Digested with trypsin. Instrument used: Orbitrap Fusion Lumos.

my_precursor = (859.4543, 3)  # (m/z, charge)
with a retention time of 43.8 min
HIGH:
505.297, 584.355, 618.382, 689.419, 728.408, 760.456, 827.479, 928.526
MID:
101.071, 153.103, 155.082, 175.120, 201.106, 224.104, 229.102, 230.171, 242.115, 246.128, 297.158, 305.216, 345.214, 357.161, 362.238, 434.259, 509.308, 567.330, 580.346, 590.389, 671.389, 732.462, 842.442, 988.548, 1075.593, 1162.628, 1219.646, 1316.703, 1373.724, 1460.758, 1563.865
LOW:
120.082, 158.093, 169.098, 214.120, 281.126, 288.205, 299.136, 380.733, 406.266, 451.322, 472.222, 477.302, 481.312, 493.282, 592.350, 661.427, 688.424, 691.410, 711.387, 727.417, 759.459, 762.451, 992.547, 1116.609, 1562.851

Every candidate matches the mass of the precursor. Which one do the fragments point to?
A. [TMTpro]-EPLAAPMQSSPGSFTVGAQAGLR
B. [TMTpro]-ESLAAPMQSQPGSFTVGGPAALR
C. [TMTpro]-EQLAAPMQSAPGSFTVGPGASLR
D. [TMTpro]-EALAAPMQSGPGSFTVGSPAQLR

D: [TMTpro]-EALAAPMQSGPGSFTVGSPAQLR. The matched b and y ions number 4 for A, 7 for B, 4 for C and 20 for D.

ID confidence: 0.99
Ion assignments:
imm. Q: 101.071
imm. F: 120.082
int(GP): 155.082
y1-NH3: 158.093
int(AP): 169.098
y1: 175.120
int(PM-CO): 201.106
int(SGP-H2O): 224.104
int(PM): 229.102
int(SGP): 242.115
y2: 288.205
int(PAQ): 297.158
int(SGPG): 299.136
whole tag: 305.216
int(PMQ): 357.161
a1: 406.266
b1: 434.259
a2: 477.302
b2: 505.297
y5-NH3: 567.330
y5: 584.355
a3: 590.389
b3: 618.382
a4: 661.427
y6: 671.389
b4: 689.419
y7-NH3: 711.387
y7: 728.408
a5: 732.462
b5: 760.456
y8: 827.479
y9: 928.526
b7: 988.548
y10: 1075.593
b8: 1116.609
y11: 1162.628
y12: 1219.646
y13: 1316.703
y14: 1373.724
y15: 1460.758